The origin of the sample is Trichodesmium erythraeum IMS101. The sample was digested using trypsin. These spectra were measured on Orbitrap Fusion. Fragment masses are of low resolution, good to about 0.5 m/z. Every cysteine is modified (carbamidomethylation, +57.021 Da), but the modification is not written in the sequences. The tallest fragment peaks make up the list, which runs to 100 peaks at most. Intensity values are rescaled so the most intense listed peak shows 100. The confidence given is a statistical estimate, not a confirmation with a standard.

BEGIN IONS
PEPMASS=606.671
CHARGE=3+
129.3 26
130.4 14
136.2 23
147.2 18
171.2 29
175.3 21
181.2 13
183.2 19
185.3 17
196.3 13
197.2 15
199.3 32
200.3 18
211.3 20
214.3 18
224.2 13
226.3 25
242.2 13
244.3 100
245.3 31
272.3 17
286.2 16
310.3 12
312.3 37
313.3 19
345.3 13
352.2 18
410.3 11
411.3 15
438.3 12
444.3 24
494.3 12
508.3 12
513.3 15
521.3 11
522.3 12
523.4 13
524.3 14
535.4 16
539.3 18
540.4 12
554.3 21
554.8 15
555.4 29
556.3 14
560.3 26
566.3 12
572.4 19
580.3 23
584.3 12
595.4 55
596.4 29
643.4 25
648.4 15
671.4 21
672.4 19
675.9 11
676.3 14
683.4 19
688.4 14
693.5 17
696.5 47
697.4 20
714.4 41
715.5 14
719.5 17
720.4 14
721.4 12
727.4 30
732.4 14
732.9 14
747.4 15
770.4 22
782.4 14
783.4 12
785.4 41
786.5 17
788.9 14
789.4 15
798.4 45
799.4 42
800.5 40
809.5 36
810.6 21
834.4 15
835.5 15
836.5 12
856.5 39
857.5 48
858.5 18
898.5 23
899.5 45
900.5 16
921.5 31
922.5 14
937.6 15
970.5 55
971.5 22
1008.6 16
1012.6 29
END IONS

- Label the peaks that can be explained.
  175.3 [y1 +R], 345.3 [y3 +LG], 444.3 [y4 +V], 572.4 [y5 +Q], 643.4 [y6 +A], 714.4 [y7 +A], 785.4 [y8 +A], 856.5 [y9 +A], 970.5 [y10 +N], 675.9 [y14(2+)], 732.4 [y15(2+) +I], 788.9 [y16(2+) +L], 242.2 [b2 +QL], 696.5 [y7-H2O], 554.3 [y11(2+) or y5-H2O], 697.4 [y7-H2O+i], 715.5 [y7+i], 786.5 [y8+i], 971.5 [y10+i]

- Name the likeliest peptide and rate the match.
  QLLIDGAHNAAAAQVLGR - secure

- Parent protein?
  tetrahydrofolate synthase (Tery_1603, Q115E2), residues 298 to 315.

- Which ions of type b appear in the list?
  b2.